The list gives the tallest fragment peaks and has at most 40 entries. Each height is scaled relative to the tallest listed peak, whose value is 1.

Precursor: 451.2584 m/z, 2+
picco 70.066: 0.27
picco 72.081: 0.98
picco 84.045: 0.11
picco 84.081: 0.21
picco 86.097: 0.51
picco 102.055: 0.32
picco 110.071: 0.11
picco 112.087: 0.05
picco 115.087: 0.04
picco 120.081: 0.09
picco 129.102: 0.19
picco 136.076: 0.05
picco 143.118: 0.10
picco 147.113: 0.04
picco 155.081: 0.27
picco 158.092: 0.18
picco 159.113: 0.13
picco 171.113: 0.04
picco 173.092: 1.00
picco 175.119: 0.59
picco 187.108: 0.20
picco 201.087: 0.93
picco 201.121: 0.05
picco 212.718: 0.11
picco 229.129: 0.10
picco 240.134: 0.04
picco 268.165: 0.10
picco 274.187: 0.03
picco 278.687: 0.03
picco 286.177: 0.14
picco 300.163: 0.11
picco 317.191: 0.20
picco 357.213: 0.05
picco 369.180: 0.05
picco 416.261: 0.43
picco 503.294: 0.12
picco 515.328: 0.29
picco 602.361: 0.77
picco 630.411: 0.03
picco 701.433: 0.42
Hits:
1. AEVSVVAAR (99%)
Modified residues: none | Molecular formula: C38H68N12O13 | Calculated mass: 900.5029 Da | Precursor error: -0.7 ppm | Explained intensity: 77% | Backbone bonds with an ion: 6 of 8 | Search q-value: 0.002 | Precursor neutral mass: 900.502 Da
Fragment assignments: [(173.092, "a2"), (72.081, "immonium V"), (201.087, "b2"), (602.361, "y6"), (175.119, "y1"), (416.261, "y4"), (701.433, "y7"), (102.055, "immonium E"), (515.328, "y5"), (317.191, "y3"), (187.108, "int(VS)"), (158.092, "y1-NH3"), (286.177, "int(VSV)"), (159.113, "int(VS-CO)"), (300.163, "y3-NH3"), (84.045, "immonium E-H2O"), (229.129, "y2-NH3"), (143.118, "int(VA-CO)"), (268.165, "int(VSV-H2O)"), (369.180, "b4-H2O"), (112.087, "immonium R-NH3"), (357.213, "int(SVVA)"), (171.113, "int(VA)")]

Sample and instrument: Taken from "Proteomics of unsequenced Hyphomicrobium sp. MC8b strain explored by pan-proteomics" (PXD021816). Origin (species): Hyphomicrobium sp. MC8b. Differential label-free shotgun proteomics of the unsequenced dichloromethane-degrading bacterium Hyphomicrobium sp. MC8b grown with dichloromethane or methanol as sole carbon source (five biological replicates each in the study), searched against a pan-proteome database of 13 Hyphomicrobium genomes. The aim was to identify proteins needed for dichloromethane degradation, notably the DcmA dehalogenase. Sample details: strain: MC8b; material: cells; medium: mineral minimal medium; time: exponential phase; genome: PRJEB40967. Protease: trypsin. MS used: Q Exactive HF.